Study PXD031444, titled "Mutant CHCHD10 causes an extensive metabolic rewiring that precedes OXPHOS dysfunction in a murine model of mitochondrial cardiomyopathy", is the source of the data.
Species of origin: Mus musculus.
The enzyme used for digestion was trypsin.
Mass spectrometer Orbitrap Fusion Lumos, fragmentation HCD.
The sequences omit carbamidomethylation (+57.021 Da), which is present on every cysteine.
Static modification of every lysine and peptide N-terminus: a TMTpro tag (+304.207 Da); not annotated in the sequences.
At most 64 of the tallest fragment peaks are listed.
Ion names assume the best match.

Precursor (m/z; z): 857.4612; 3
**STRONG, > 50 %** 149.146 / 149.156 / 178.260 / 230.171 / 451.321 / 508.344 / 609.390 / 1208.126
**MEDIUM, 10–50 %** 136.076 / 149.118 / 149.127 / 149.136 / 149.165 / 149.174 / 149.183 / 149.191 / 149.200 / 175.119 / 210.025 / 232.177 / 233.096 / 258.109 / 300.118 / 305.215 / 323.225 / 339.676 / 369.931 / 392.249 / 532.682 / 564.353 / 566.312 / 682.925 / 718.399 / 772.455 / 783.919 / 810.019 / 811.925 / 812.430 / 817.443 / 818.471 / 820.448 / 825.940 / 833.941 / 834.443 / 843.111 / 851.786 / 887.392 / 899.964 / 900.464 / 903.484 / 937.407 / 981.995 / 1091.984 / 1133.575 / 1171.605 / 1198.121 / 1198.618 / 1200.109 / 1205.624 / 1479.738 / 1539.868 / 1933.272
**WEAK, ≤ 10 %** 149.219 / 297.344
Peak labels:
451.321  y1
508.344  y2
609.390  y3
772.455  y4
392.249  b1
566.312  b3
833.941  b13^2
818.471  b5-NH3
136.076  Y immonium
305.215  whole tag
834.443  b13^2 isotope
Interpretation: SSSLRQPSVTSMTMYTGK via the M+1 peak
Assignment confidence: 70%
Could also be: SSSLRQ[Deamidated]PSVTSMTMYTGK, probability 20%; other, probability 10%